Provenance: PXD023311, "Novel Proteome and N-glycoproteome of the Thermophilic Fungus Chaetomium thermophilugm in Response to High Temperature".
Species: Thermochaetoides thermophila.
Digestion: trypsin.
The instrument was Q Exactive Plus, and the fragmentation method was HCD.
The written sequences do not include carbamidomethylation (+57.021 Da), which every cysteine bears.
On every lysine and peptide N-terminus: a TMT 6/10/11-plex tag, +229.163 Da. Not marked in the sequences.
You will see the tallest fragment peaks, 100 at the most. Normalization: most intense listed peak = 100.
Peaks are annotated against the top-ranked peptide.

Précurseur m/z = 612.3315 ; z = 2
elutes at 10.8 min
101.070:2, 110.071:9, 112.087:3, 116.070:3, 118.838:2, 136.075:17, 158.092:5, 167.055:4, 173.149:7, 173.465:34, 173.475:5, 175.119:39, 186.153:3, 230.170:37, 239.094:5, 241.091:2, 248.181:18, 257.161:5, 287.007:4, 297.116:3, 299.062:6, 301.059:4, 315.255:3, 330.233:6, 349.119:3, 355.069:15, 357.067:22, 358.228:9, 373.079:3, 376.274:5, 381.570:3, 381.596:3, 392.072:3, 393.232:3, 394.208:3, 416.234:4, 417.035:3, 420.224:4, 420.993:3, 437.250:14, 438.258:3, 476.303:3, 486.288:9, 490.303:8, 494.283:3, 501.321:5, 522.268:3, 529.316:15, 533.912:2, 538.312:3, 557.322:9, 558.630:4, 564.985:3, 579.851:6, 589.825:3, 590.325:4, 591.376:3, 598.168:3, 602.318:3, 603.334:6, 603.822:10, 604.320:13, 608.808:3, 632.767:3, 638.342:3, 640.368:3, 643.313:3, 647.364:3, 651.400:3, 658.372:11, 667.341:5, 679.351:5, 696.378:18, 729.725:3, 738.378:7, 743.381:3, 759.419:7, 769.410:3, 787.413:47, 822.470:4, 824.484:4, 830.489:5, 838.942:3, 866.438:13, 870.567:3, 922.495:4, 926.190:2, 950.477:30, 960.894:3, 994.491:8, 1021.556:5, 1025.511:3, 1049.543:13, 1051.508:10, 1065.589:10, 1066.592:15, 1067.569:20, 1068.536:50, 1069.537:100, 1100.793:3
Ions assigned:
ion	m/z
b_5	787.413
y_1	175.119
tag ion	230.170
b_6	950.477
immonium Y	136.075
y_3	437.250
parent-NH3++ isotope	604.320
b_7	1049.543
y_7	866.438
b_4	658.372
parent-NH3++	603.822
b_1	358.228
b_3	557.322
b_2	486.288
y_6	738.378
a_5	759.419
a_1	330.233
y_2-NH3	257.161
y_1-NH3	158.092
y_5	667.341
a_7	1021.556
y_3-NH3	420.224
b_5-H2O	769.410
immonium R-NH3	112.087
immonium Q	101.070
First choice: QQATEYVR
Probability correct: 99%
PTMs: only the fixed ones
Molecular formula: C50[13C]4H87N14[15N]O17
Monoisotopic mass: 1222.6509 Da
Precursor error: -2.0 ppm
Intensity explained: 37%
Backbone bonds with an ion: 7 of 7
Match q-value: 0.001
Source protein: alcohol dehydrogenase (CTHT_0004620, G0RXX4)
Organism: Chaetomium thermophilum
Order taken from the database: none